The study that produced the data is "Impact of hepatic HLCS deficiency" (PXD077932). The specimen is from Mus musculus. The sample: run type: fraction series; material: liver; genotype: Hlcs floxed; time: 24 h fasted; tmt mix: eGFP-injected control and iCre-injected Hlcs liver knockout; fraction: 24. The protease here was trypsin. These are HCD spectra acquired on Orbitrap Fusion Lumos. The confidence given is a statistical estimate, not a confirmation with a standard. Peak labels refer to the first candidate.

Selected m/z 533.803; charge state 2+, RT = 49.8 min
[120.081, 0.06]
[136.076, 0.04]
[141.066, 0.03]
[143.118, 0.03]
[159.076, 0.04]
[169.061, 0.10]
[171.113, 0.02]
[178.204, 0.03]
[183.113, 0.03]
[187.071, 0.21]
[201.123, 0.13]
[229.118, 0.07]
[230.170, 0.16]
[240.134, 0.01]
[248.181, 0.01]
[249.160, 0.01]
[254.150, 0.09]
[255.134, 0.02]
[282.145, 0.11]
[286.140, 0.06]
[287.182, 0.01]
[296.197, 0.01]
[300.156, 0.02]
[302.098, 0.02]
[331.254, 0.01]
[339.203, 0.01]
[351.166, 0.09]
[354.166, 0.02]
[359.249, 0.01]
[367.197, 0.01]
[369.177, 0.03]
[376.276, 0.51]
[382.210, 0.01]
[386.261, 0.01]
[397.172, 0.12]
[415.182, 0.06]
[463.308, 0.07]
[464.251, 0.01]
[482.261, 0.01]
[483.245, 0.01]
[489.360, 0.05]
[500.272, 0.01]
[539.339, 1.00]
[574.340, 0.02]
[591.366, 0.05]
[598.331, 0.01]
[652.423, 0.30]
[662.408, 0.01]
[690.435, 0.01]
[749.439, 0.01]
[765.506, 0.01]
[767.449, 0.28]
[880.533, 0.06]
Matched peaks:
ion	m/z
y1	376.276
y2	539.339
y3	652.423
y4	767.449
y5	880.533
b2	187.071
b3	300.156
b4	415.182
y1-NH3	359.249
y4-H2O	749.439
b2-H2O	169.061
b3-H2O	282.145
b4-H2O	397.172
a2	159.076
internal-GL-CO	143.118
internal-GL	171.113
internal-LD-CO	201.123
internal-LD	229.118
internal-GLD	286.140
Y immonium	136.076
tag ion	230.170
Top hit: EGLDIYK[TMT6plex] (confidence 98%)
Calculated monoisotopic mass: 1065.5909 Da; Explained intensity: 81%; Protein: Phosphatidylinositol-binding clathrin assembly protein (Picalm, Q7M6Y3); Residues: 232-238; Protein's organism: Mus musculus; Measured neutral mass: 1065.591 Da